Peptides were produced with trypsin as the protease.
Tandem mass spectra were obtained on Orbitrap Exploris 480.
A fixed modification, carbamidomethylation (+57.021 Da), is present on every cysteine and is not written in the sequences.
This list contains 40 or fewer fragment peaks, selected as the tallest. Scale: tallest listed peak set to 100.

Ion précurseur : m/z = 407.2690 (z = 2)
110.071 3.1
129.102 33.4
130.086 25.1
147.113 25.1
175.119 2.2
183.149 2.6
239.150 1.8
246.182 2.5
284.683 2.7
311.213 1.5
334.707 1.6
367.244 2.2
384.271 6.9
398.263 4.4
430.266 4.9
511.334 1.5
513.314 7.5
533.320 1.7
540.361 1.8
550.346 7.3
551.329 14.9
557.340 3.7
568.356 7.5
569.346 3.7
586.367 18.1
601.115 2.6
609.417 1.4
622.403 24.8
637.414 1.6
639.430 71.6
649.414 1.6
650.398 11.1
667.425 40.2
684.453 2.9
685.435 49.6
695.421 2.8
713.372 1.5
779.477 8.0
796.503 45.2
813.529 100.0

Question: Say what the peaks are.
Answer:
147.113	y1 +K
246.182	y2 +V
430.266	y4 +PS
586.367	y5 +R
685.435	y6 +V
384.271	b3 +KVR
568.356	b5 +PS
284.683	b5^2
667.425	b6 +V
129.102	y1-H2O
130.086	y1-NH3
569.346	y5-NH3
334.707	y6-NH3^2
367.244	b3-NH3
550.346	b5-H2O
551.329	b5-NH3
649.414	b6-H2O
650.398	b6-NH3
540.361	a5
639.430	a6
398.263	precursor-H2O^2
813.529	precursor

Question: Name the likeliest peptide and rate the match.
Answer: KVRPSVK (almost certain, 99%)

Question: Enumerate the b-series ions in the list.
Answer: b3, b5 and b6.

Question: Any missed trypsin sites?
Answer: It contains 1, located after K1.

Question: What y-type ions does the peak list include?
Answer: y1, y2, y4, y5 and y6.

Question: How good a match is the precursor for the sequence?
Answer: Against the calculated m/z of 407.2689, the error is +0.3 ppm.